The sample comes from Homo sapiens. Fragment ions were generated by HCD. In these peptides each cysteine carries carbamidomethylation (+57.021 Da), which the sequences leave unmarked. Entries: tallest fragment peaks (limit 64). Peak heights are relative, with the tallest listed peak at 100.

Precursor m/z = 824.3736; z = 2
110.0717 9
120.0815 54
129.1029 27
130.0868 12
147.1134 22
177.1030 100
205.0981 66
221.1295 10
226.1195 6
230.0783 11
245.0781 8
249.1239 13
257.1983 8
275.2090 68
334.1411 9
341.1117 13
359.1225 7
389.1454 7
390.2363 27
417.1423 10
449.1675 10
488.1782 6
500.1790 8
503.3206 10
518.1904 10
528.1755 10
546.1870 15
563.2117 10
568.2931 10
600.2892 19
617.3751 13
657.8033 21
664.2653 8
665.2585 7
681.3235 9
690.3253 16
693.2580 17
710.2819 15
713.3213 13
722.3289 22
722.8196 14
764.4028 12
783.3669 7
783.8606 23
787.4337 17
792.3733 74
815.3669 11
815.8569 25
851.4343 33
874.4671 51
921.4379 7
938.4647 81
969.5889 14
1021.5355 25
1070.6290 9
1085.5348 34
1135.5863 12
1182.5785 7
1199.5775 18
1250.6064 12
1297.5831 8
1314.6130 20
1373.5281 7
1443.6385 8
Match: GFEDNFSSM(ox)NLDKK
Estimated confidence: almost certain, 99%
Monoisotopic mass: 1646.7246 Da | Precursor mass error: +4.9 ppm | Share of listed intensity explained: 84% | Protein: Inositol polyphosphate 5-phosphatase OCRL (OCRL, Q01968) | Location: 150-163 | Precursor neutral mass: 1646.733 Da | Order taken from the database: G1-F2, M9-N10
Explained peaks:
110.0717 9 unassigned
120.0815 54 imm. F
129.1029 27 y1-H2O
130.0868 12 y1-NH3
147.1134 22 y1
177.1030 100 a2
205.0981 66 b2
221.1295 10 unassigned
226.1195 6 unassigned
230.0783 11 internal DN
245.0781 8 internal ED
249.1239 13 unassigned
257.1983 8 y2-H2O
275.2090 68 y2
334.1411 9 b3
341.1117 13 internal EDN-H2O
359.1225 7 internal EDN
389.1454 7 unassigned
390.2363 27 y3
417.1423 10 unassigned
449.1675 10 b4
488.1782 6 unassigned
500.1790 8 unassigned
503.3206 10 y4
518.1904 10 unassigned
528.1755 10 unassigned
546.1870 15 b5-NH3
563.2117 10 b5
568.2931 10 y10-CH4SO++
600.2892 19 y10++
617.3751 13 unassigned
657.8033 21 y11++
664.2653 8 unassigned
665.2585 7 unassigned
681.3235 9 unassigned
690.3253 16 y12-CH4SO++
693.2580 17 b6-NH3
710.2819 15 b6
713.3213 13 y12-H2O++
722.3289 22 y12++
722.8196 14 unassigned
764.4028 12 y6
783.3669 7 unassigned
783.8606 23 unassigned
787.4337 17 y7-CH4SO
792.3733 74 prec-CH4SO++
815.3669 11 prec-H2O++
815.8569 25 prec-NH3++
851.4343 33 y7
874.4671 51 y8-CH4SO
921.4379 7 y8-NH3
938.4647 81 y8
969.5889 14 unassigned
1021.5355 25 y9-CH4SO
1070.6290 9 unassigned
1085.5348 34 y9
1135.5863 12 y10-CH4SO
1182.5785 7 unassigned
1199.5775 18 y10
1250.6064 12 y11-CH4SO
1297.5831 8 y11-NH3
1314.6130 20 y11
1373.5281 7 b12
1443.6385 8 y12